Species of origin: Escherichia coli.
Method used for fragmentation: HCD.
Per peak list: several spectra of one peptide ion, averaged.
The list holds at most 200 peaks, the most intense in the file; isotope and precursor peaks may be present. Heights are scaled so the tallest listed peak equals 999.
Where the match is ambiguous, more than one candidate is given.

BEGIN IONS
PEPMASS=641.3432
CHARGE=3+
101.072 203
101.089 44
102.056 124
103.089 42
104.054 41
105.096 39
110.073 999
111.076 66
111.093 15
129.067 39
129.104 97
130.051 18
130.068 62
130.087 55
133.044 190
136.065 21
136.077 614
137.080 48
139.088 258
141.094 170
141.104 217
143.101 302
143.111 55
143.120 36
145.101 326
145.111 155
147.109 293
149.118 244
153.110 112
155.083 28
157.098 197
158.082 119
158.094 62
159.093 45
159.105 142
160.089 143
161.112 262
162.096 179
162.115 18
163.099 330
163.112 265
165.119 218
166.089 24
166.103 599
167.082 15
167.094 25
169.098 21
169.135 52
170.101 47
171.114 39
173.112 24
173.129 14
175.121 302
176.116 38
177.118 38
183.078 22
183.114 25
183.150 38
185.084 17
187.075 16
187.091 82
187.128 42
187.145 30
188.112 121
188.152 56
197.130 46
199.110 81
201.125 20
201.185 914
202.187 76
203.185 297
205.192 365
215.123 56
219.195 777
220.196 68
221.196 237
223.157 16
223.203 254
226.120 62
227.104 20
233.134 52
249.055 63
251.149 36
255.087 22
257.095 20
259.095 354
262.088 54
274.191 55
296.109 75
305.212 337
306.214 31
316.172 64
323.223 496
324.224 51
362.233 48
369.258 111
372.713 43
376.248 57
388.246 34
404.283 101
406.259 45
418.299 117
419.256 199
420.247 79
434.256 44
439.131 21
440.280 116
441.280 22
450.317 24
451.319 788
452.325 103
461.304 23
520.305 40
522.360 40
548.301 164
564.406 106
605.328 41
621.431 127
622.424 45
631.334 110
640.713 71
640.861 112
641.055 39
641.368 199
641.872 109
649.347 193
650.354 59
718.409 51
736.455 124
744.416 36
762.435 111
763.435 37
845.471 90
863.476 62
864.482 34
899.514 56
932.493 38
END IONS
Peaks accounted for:
m/z 102.06: imm. E
m/z 133.04: imm. C(cam)
m/z 136.08: imm. Y
m/z 137.08: imm. Y isotope
m/z 274.19: y2-NH3++
m/z 305.21: tag ion
m/z 306.21: tag ion isotope
m/z 419.26: b1
m/z 451.32: y1
m/z 452.33: y1 isotope
m/z 520.31: a2
m/z 548.30: b2
m/z 564.41: y2
m/z 621.43: y3
m/z 622.42: y3 isotope
m/z 631.33: b3-H2O
m/z 649.35: b3
m/z 650.35: b3 isotope
m/z 736.46: y4
m/z 744.42: b4-H2O
m/z 762.44: b4
m/z 763.44: b4 isotope
m/z 845.47: b5-H2O
m/z 863.48: b5
m/z 864.48: b5 isotope
m/z 899.51: y5
Likeliest peptide: (itraq8)-NETLTC(cam)YN(deam)GIK(itraq8) (near certain)
Backbone bonds with an ion: 10 of 10 | Order taken from the database: none